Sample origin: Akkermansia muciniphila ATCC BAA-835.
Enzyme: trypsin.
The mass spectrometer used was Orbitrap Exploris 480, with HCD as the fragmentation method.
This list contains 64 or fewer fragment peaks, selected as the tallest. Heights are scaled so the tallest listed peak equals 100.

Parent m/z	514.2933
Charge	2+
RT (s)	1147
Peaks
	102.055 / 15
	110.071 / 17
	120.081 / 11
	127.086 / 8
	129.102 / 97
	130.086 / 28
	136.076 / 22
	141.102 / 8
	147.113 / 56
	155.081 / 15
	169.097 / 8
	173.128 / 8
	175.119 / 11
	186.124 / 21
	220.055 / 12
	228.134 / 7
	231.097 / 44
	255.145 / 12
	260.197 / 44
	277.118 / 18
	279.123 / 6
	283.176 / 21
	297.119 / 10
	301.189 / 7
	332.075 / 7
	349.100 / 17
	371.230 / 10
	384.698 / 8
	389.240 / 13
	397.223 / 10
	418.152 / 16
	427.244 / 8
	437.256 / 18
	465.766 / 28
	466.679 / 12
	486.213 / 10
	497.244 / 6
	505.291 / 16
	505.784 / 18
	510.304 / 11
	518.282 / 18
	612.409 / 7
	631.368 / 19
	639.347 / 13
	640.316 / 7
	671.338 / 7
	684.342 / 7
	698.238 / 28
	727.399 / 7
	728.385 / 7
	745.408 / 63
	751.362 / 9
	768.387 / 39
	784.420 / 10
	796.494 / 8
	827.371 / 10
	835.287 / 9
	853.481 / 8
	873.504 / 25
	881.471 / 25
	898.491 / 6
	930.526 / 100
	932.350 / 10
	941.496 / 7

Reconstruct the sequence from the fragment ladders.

The 2+ precursor at m/z 514.2933 corresponds to a neutral mass of 1026.572 Da.

Take water plus a proton (19.018) as the start and read the y series from the C-terminus:
y1 147.113: +128.095 = K
y2 260.197: +113.084 = L/I
y3 389.240: +129.043 = E
y4 518.282: +129.042 = E
y5 631.368: +113.086 = L/I
y6 745.408: +114.040 = N
y7 873.504: +128.096 = K
y8 930.526: +57.022 = G
The whole peptide (MH+) lies 97.05 above the last y ion, matching P

b-ion ladder, read starting at the N-terminus, from a single proton (1.007):
b2 155.081: +154.074 = perhaps G + P (order unknown)
b3 283.176: +128.095 = K
b4 397.223: +114.047 = N
b5 510.304: +113.081 = L/I
b6 639.347: +129.043 = E
b7 768.387: +129.040 = E
b8 881.471: +113.084 = L/I
What is left from the last b ion to MH+ less water: 128.10 = K

Spectrum assigned to PGKNLEELK (calc. 1026.571 Da). These steps cannot tell L from I.

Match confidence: very strong
Peak assignments: [(930.526, "y8"), (129.102, "y1-H2O"), (745.408, "y6"), (147.113, "y1"), (260.197, "y2"), (768.387, "b7"), (130.086, "y1-NH3"), (465.766, "y8(2+)"), (873.504, "y7"), (881.471, "b8"), (283.176, "b3"), (186.124, "int(GK)"), (631.368, "y5"), (437.256, "y7(2+)"), (518.282, "y4"), (505.784, "p-NH3(2+)"), (505.291, "p-H2O(2+)"), (155.081, "b2"), (102.055, "E immonium"), (639.347, "b6"), (389.240, "y3"), (510.304, "b5"), (397.223, "b4"), (371.230, "y3-H2O"), (751.362, "b7-NH3"), (127.086, "a2"), (853.481, "a8"), (384.698, "b7(2+)"), (728.385, "y6-NH3"), (228.134, "int(NL)"), (727.399, "y6-H2O")]